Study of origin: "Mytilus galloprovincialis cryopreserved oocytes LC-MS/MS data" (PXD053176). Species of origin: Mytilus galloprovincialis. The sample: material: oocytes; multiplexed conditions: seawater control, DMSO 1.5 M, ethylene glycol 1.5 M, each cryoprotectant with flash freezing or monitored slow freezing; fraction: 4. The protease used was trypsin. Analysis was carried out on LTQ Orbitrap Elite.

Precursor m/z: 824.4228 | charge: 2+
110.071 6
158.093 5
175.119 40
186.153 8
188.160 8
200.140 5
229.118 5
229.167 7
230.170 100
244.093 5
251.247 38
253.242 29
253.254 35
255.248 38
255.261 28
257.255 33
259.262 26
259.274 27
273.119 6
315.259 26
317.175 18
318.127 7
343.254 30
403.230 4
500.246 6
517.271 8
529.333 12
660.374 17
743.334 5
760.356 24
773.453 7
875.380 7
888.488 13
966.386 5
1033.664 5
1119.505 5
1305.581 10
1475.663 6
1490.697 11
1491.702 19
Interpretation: (tmt)-IWMLDNENLDR
Assignment confidence: 99%
Formula: C69[13C]4H115N18[15N]O22S
Intensity explained: 47%
Cleavages seen: 8 of 10
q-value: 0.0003
Protein: Solute carrier family 3 (Neutral and basic amino acid transporter), member 1 (MGAL_10B091771, A0A8B6HKA7)
Residues: 439-449
Taxon: Mytilus galloprovincialis
Order taken from the database: N6-E7, L9-D10
Fragment annotation:
| m/z | ion |
|---|---|
| 158.09 | y1-NH3 |
| 175.12 | y1 |
| 230.17 | intact tag |
| 273.12 | y2-NH3 |
| 315.26 | a1 |
| 343.25 | b1 |
| 403.23 | y3 |
| 500.25 | y4-NH3 |
| 517.27 | y4 |
| 529.33 | b2 |
| 660.37 | b3 |
| 743.33 | y6-NH3 |
| 760.36 | y6 |
| 773.45 | b4 |
| 875.38 | y7 |
| 888.49 | b5 |
| 1119.51 | y9 |
| 1305.58 | y10 |